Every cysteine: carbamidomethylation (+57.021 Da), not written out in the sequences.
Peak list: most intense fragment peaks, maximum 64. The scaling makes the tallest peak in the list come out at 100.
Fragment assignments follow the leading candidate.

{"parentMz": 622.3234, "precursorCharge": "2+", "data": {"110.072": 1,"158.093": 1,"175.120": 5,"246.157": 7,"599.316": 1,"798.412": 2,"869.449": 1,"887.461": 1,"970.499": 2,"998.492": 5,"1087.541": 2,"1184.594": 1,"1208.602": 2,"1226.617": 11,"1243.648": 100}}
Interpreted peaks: 175.120 y1 | 246.157 y2 | 887.461 y8 | 1087.541 y10 | 599.316 b5 | 798.412 b7 | 869.449 b8 | 998.492 b9 | 158.093 y1-NH3 | 970.499 a9 | 1243.648 p
Assignment: RAELEQAAEAR [0.99]
PTMs: none; Mass error: +0.5 ppm; Intensity explained: 90%; Backbone bonds with an ion: 7 of 10; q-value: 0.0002; Species: Streptomyces rimosus; Neutral mass: 1242.632 Da; Order taken from the database: A2-E3, L4-E5, Q6-A7

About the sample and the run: Origin (species): Streptomyces rimosus subsp. rimosus. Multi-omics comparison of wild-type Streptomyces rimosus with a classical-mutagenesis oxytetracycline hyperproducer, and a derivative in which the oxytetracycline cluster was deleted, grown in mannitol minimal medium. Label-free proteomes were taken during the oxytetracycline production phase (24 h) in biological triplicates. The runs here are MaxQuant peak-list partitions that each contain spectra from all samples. The sample: material: cells. The digest was prepared with trypsin. Note that the instrument was Q Exactive HF. Processing: isotope clusters collapsed and converted to charge 1; other peaks left as measured.